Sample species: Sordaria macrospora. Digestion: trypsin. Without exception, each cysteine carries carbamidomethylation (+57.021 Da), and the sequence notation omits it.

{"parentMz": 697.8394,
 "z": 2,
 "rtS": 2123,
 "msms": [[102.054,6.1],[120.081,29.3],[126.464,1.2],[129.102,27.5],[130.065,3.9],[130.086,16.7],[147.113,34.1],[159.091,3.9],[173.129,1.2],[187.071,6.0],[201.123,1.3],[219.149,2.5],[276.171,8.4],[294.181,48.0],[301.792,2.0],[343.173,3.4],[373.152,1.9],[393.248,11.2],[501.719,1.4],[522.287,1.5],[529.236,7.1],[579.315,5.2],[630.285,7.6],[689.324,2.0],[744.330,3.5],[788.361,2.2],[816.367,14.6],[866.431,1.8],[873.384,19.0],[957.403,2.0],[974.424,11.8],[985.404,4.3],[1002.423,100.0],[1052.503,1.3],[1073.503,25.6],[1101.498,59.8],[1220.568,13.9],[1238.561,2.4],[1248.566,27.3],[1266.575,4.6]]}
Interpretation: RGEGETWGEVFK (99%)
PTMs: none
Calculated monoisotopic mass: 1393.6626 Da
Mass error: +1.2 ppm
Explained intensity: 93%
Bond coverage: 9 of 11
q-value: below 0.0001
Protein: DUF952 domain protein (SMACR_06556, A0A8S9A011)
Location: 110-121
Protein's organism: Sordaria macrospora
Assignments: 102.05 is imm E; 120.08 is imm F; 129.10 is y1-18; 130.09 is y1-17; 147.11 is y1; 159.09 is imm W; 187.07 is GE internal; 276.17 is y2-18; 294.18 is y2; 343.17 is b3; 373.15 is WGE internal; 393.25 is y3; 501.72 is b9^2+; 522.29 is y4; 529.24 is b5; 579.32 is y5; 630.29 is b6; 689.32 is precursor-17^2+; 816.37 is b7; 866.43 is y7; 873.38 is b8; 985.40 is b9-17; 1002.42 is b9; 1052.50 is y9; 1073.50 is a10; 1101.50 is b10; 1220.57 is y11-18; 1238.56 is y11; 1248.57 is b11